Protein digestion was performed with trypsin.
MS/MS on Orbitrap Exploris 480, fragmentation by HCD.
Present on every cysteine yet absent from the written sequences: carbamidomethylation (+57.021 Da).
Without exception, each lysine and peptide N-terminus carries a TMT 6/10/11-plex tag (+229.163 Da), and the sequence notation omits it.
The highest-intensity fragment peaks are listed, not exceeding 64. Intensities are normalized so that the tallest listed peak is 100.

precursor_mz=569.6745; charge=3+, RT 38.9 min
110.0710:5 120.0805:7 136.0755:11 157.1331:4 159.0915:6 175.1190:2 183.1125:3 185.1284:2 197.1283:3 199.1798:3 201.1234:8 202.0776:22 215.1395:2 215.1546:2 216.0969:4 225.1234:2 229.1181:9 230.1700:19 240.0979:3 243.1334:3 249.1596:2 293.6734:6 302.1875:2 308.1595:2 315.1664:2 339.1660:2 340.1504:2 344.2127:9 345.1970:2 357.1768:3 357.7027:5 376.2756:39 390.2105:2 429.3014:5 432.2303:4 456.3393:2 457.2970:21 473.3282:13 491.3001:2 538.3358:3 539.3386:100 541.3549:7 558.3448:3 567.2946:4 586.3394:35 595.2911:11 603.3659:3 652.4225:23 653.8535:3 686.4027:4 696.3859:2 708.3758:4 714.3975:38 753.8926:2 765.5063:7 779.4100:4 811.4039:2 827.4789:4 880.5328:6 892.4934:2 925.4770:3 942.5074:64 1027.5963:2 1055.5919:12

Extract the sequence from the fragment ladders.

Taking the precursor at m/z 569.6745 with its charge of 3+, we get a neutral mass of 1706.002 Da.

y ions read from the C-terminal end; the starting point is water plus a proton (19.018):
y1 376.2756: +357.2578 = K(+229.16)
y2 539.3386: +163.0630 = Y
y3 652.4225: +113.0839 = L/I
y4 765.5063: +113.0838 = L/I
y5 880.5328: +115.0265 = D
Interval from the last y ion to the full peptide (MH+): 826.48 = a gap (residues unknown)

Take a proton (1.007) as the start and read the b series from the N-terminus:
b1 344.2127: +343.2054 = N with the terminal +229.16
b2 457.2970: +113.0843 = L/I
b3 586.3394: +129.0424 = E
b4 714.3975: +128.0581 = Q
b5 827.4789: +113.0814 = L/I
b6 942.5074: +115.0285 = D
b7 1055.5919: +113.0845 = L/I
From the final b ion to the whole peptide (MH+ minus water): 633.41 = a gap (residues unknown)

Peptide matched to the spectrum: NIEQLDLIYK, computed mass 1706.002 Da. Caveat: nothing in these steps tells L from I.

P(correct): 99%
Peak identities: Y immonium = 136.0755, internal LD-28 = 201.1234, internal IE-28 = 215.1395, internal IE-18 = 225.1234, internal LD = 229.1181, intact tag = 230.1700, internal IE = 243.1334, b1 = 344.2127, internal QLD = 357.1768, y1 = 376.2756, a2 = 429.3014, b2 = 457.2970, y2 = 539.3386, a3 = 558.3448, b3 = 586.3394, y3 = 652.4225, a4 = 686.4027, b4-18 = 696.3859, b4 = 714.3975, y4 = 765.5063, b5 = 827.4789, y5 = 880.5328, b6-17 = 925.4770, b6 = 942.5074, a7 = 1027.5963, b7 = 1055.5919